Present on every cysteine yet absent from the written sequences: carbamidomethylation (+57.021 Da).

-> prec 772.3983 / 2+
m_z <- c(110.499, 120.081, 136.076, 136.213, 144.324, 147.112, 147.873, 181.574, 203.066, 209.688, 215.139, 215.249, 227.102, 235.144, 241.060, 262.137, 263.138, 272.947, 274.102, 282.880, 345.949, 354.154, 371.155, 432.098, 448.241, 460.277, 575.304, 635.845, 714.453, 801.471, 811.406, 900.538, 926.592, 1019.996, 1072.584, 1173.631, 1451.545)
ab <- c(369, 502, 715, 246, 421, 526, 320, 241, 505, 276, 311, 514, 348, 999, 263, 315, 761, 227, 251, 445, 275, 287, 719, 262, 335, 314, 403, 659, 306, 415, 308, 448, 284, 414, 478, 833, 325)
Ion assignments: y1 at 147.112; y4 at 460.277; y5 at 575.304; y7 at 801.471; y8 at 900.538; y10 at 1072.584; y11 at 1173.631; y12(2+) at 635.845; b2 at 203.066; b3 at 274.102; b4 at 371.155
Top candidate: SDAPTGDVLLDEALK, secure
PTMs: none | Calculated mass: 1542.7777 Da | Explained intensity: 36% | Bonds covered: 9 of 14 | Observed mass: 1542.782 Da

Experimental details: The sample derives from Sparus aurata. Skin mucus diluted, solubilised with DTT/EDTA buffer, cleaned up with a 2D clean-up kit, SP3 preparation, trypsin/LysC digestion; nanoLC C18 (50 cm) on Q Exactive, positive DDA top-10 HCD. Sample details: material: skin mucus; treatment: hypoxia. The sample was digested using trypsin. MS used: Q Exactive.